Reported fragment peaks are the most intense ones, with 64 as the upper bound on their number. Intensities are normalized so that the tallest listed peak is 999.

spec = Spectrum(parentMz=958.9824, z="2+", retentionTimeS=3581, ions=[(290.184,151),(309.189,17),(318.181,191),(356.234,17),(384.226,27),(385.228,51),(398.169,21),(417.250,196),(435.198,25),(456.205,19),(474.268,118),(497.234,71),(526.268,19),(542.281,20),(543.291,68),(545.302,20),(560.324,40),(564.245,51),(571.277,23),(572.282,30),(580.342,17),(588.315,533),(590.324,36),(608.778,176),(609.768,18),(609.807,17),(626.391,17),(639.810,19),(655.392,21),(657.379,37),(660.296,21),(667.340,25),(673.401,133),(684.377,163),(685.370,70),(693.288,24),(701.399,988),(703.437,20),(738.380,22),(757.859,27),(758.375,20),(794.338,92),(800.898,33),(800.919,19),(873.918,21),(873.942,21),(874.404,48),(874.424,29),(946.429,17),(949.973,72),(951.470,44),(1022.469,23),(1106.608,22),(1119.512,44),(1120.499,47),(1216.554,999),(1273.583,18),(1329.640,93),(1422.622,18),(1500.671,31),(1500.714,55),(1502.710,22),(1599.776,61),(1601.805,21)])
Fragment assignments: 435.198 -> y3, 564.245 -> y4, 693.288 -> y5, 794.338 -> y6, 1119.512 -> y9, 1216.554 -> y10, 608.778 -> y10++, 1329.640 -> y11, 1500.714 -> y13, 1599.776 -> y14, 873.918 -> y15++, 318.181 -> b2, 417.250 -> b3, 474.268 -> b4, 588.315 -> b5, 701.399 -> b6, 684.377 -> b6-NH3, 290.184 -> a2, 560.324 -> a5, 673.401 -> a6, 949.973 -> parent-H2O++, 384.226 -> internal VGNL, 874.424 -> y15++ isotope
Best hit: (+57.02)-LFVGNLPPDITEEEMR
Probability: 0.90
Mods: carbamidomethylation on the N-terminus
Mass error: +8.0 ppm
Share of listed intensity explained: 79%
Bonds covered: 11 of 15
From protein: Non-POU domain-containing octamer-binding protein (NONO, Q15233)
Taxon: Homo sapiens
Order not shown by the fragments: P8-I10, E14-R16

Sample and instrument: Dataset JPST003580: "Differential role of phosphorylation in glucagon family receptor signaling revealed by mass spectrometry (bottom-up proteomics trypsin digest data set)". In terms of species, the sample is from Homo sapiens. FreeStyle 293-F lysates; anti-FLAG (or streptavidin) enrichment on AssayMap Bravo; reduction, alkylation, trypsin/Lys-C digest; nanoElute C18 80 min gradient on timsTOF Pro, DDA-PASEF and DIA-PASEF; Mascot search and Skyline quantification. Conditions of this sample: strain: FreeStyle 293-F; material: cells; treatment: biotinylated GCGR agonist; dose: 1 µM; time: 10 min. Proteolytic enzyme: trypsin.